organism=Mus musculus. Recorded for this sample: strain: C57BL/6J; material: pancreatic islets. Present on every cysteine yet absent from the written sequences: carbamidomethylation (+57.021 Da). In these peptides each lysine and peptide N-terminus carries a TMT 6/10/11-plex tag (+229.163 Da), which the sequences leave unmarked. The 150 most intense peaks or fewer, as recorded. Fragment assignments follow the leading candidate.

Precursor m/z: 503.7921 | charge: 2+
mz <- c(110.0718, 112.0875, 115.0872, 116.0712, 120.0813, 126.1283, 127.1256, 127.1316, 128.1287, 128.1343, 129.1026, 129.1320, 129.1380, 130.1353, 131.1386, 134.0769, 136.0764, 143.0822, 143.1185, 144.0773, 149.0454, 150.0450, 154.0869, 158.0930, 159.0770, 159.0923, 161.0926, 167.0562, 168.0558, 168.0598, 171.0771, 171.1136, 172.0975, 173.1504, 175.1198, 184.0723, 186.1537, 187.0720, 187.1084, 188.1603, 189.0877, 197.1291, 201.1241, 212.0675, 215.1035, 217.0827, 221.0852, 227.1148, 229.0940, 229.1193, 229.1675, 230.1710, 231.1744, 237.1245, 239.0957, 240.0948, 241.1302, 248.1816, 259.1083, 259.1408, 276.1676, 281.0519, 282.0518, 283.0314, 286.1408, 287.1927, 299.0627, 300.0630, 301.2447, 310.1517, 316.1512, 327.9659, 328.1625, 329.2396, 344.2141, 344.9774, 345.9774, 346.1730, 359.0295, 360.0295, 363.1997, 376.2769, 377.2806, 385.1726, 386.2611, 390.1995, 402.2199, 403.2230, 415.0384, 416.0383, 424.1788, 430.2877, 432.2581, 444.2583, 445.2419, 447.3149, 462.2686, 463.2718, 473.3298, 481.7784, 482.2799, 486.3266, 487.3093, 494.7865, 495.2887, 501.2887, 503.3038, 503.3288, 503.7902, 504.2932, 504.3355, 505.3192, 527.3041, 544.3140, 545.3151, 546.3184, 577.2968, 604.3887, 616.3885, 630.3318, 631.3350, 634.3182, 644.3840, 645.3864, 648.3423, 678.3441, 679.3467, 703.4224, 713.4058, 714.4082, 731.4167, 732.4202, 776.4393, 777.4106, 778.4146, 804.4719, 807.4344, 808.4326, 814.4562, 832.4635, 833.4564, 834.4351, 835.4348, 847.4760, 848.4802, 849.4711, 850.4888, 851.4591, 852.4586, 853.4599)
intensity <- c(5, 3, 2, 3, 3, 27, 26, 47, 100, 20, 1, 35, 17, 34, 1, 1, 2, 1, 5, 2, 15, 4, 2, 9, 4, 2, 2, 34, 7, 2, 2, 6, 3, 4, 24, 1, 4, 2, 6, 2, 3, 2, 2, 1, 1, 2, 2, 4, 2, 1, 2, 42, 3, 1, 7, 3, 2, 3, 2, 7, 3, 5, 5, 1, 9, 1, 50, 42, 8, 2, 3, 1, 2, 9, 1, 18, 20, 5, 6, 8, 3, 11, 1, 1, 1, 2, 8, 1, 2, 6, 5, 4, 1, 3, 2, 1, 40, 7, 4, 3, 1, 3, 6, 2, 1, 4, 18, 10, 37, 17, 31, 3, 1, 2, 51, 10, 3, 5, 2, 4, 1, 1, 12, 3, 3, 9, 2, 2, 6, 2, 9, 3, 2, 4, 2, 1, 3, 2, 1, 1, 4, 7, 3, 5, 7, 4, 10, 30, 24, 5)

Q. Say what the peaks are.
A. y1 +R (175.1198), y2 +T (276.1676), y3 +S (363.1997), y4 +V (462.2686), y5 +N[Deamidated] (577.2968), y6 +T (678.3441), b1 +V (329.2396), b2 +T (430.2877), b3 +N[Deamidated] (545.3151), b4 +V (644.3840), b5 +S (731.4167), b6 +T (832.4635), y1-17 (158.0930), y2-17 (259.1408), y3-17 (346.1730), y4-18 (444.2583), y4-17 (445.2419), b3-18 (527.3041), b5-18 (713.4058), b6-18 (814.4562), a1 (301.2447), a4 (616.3885), a5 (703.4224), a6 (804.4719), precursor-18^2+ (494.7865), precursor^2+ (503.7902), TN[Deamidated]V internal (316.1512), imm R-17 (112.0875), cleaved tag (230.1710), reporter ion (126.1283), reporter ion (127.1256), reporter ion (127.1316), reporter ion (128.1287), reporter ion (128.1343), reporter ion (129.1320), reporter ion (129.1380), reporter ion (130.1353), reporter ion (131.1386), cleaved tag isotope (231.1744), y4 isotope (463.2718), precursor-18^2+ isotope (495.2887), precursor^2+ isotope (504.2932), b3 isotope (546.3184), b4 isotope (645.3864), y6 isotope (679.3467), b5-18 isotope (714.4082), b5 isotope (732.4202)

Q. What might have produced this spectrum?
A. VTN[Deamidated]VSTR
Conf.: almost certain, 99%

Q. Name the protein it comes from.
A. Receptor-type tyrosine-protein phosphatase eta (Ptprj, Q64455), residues 364 to 370.